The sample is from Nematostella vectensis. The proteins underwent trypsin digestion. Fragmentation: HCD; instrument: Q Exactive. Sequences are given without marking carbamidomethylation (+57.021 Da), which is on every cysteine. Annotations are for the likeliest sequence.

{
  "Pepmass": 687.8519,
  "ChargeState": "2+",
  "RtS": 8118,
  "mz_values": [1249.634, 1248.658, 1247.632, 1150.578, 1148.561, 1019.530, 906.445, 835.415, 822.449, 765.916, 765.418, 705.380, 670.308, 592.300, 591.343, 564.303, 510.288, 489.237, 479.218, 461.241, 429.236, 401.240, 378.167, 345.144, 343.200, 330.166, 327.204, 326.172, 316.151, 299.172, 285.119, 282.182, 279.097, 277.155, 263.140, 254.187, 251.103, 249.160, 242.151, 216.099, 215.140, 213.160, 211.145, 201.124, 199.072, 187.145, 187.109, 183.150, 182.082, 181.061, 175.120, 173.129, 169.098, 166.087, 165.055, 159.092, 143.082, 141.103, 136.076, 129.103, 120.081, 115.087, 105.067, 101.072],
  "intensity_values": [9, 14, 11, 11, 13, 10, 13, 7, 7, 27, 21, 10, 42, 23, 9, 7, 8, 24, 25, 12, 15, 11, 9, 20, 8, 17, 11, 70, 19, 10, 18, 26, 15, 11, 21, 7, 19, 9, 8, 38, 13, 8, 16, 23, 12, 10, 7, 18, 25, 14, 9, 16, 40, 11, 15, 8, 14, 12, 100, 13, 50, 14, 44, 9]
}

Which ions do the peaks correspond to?
| m/z | ion |
|---|---|
| 136.076 | immonium Y |
| 182.082 | y1 |
| 187.145 | a2 |
| 215.140 | b2 |
| 316.151 | int TDV |
| 326.172 | int PLD |
| 330.166 | b3 |
| 345.144 | y2 |
| 378.167 | int DVY |
| 401.240 | a4 |
| 429.236 | b4 |
| 479.218 | int TDVY |
| 489.237 | int PLDY |
| 564.303 | a5 |
| 592.300 | b5 |
| 670.308 | y5 |
| 705.380 | b6 |

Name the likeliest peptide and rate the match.
1. ITDVYIPLDYY [0.99]